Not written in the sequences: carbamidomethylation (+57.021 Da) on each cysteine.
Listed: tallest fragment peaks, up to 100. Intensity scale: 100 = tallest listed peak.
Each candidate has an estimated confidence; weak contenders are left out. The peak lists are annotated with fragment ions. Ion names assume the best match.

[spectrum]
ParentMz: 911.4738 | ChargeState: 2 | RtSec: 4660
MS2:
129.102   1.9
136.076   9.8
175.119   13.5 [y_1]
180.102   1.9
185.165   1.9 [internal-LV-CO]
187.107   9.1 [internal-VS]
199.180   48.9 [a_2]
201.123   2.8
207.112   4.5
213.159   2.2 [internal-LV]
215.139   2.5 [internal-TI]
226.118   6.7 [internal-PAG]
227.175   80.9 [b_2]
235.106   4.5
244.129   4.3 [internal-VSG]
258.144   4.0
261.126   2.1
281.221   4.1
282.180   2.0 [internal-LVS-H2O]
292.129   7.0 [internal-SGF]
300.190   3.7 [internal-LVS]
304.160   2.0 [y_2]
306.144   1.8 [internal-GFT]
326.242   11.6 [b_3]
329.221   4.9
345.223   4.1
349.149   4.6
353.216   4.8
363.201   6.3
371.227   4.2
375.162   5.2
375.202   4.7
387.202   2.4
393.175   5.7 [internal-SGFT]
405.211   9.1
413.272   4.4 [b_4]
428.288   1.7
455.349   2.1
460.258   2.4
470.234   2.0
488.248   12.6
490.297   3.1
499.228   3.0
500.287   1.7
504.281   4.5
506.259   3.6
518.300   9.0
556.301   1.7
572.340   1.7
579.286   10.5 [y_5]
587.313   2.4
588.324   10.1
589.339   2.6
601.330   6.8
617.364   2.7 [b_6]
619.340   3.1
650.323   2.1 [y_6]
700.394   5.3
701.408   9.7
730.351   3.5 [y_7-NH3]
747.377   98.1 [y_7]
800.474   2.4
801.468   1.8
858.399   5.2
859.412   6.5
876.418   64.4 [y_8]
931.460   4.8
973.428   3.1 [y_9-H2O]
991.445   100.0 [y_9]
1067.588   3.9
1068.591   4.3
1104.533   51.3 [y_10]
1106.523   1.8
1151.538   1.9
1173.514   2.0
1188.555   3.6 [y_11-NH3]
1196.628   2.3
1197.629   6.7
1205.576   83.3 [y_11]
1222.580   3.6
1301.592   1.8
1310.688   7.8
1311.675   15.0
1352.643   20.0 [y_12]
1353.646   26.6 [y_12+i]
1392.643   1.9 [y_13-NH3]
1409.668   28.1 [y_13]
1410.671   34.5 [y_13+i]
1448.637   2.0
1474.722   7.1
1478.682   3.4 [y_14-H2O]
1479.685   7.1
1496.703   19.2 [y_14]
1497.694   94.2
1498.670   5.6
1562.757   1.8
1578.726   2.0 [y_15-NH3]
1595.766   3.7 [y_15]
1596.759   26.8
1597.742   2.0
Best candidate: LLVSGFTIDEPAGFAER
Reliability: secure, 99%
Lower-ranked matches: none
PTMs: none | Formula: C83H128N20O26 | Matched intensity: 66% | Cleavages seen: 13 of 16 | Protein: Histidine kinase/HSP90-like ATPase domain-containing protein (SMACR_04445, A0A8S8ZWW4) | Residues: 650-666 | Taxon: Sordaria macrospora | Order not fixed by the main ion series: G13-A15

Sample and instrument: Species sampled: Sordaria macrospora. Proteogenomics study refining the genome annotation of the model fungus Sordaria macrospora by combining database searches, six-frame translation and de novo peptide sequencing. Wild-type mycelium was grown in different media (BMM, CM, SWG) and for different times (2 to 7 days) to cover developmental and physiological states, including detection of A-to-I RNA editing events. Sample details: strain: R19027 (wild type); genotype: wild type; genome: PRJNA391581; material: mycelium; time: 7 days; medium: BMM liquid medium; method: trypsin digestion, pH 8. Protease used: trypsin.